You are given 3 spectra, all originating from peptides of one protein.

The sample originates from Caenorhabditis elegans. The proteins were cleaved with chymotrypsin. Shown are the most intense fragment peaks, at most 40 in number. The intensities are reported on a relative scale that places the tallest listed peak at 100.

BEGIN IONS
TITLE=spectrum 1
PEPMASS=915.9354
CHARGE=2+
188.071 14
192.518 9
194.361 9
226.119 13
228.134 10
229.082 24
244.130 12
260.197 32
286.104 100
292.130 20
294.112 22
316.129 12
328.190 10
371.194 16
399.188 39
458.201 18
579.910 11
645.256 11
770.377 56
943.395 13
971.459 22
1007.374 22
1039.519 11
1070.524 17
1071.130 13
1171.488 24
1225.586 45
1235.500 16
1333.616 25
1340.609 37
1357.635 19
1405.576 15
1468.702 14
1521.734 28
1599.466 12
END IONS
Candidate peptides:
* [Acetyl]-GEGLVEQRQADDKASW - 99%
Fragment ions: 229.08 -> b2 | 244.13 -> internal DK | 286.10 -> b3 | 292.13 -> y2 | 371.19 -> a4 | 399.19 -> b4 | 770.38 -> b14(2+) | 1039.52 -> b9 | 1225.59 -> b11 | 1333.62 -> y11 | 1340.61 -> b12 | 1468.70 -> b13 | 1521.73 -> b14-H2O

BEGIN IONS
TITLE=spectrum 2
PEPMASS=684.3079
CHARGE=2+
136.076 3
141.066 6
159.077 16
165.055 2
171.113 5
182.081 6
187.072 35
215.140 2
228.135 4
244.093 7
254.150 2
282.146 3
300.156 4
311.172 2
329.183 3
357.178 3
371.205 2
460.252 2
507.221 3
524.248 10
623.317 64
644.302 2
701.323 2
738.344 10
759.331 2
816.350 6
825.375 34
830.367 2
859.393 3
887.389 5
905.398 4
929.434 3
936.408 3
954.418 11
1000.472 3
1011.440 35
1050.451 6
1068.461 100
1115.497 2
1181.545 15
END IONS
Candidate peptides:
* GELGGESDVRDAY - 99%
Fragment ions: 136.08 -> immonium Y | 159.08 -> a2 | 171.11 -> internal LG | 182.08 -> y1 | 187.07 -> b2 | 228.14 -> internal LGG | 244.09 -> internal GGE | 282.15 -> b3-H2O | 300.16 -> b3 | 329.18 -> a4 | 357.18 -> b4 | 371.21 -> internal DVR | 507.22 -> y4-NH3 | 524.25 -> y4 | 623.32 -> y5 | 738.34 -> y6 | 825.38 -> y7 | 936.41 -> y8-H2O | 954.42 -> y8 | 1000.47 -> b10 | 1011.44 -> y9 | 1050.45 -> y10-H2O | 1068.46 -> y10 | 1115.50 -> b11 | 1181.55 -> y11

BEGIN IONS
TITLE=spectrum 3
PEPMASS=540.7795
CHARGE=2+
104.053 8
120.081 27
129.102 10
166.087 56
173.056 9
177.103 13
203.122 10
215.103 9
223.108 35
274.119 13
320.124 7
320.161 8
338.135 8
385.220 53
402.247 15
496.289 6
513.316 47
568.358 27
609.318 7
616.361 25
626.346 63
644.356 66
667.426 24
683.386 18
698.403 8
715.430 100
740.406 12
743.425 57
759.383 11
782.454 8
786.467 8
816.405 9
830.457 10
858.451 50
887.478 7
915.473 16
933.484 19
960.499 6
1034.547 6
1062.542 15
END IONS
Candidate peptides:
* RLDKMVDGF - 99%
Fragment ions: 104.05 -> immonium M | 120.08 -> immonium F | 166.09 -> y1 | 173.06 -> internal DG | 215.10 -> internal VD | 223.11 -> y2 | 320.12 -> y3-H2O | 338.14 -> y3 | 385.22 -> b3 | 496.29 -> b4-NH3 | 513.32 -> b4 | 616.36 -> a5 | 626.35 -> b5-H2O | 644.36 -> b5 | 715.43 -> a6 | 743.43 -> b6 | 830.46 -> a7 | 858.45 -> b7 | 887.48 -> a8 | 915.47 -> b8

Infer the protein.
NADH dehydrogenase [ubiquinone] 1 beta subcomplex subunit 10 (ndub-10, Q93831).

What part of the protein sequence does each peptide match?
GEGLVEQRQADDKASW (2-17), RLDKMVDGF (97-105), GELGGESDVRDAY (147-159).

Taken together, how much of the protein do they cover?
15% coverage, from 38 of 260 residues.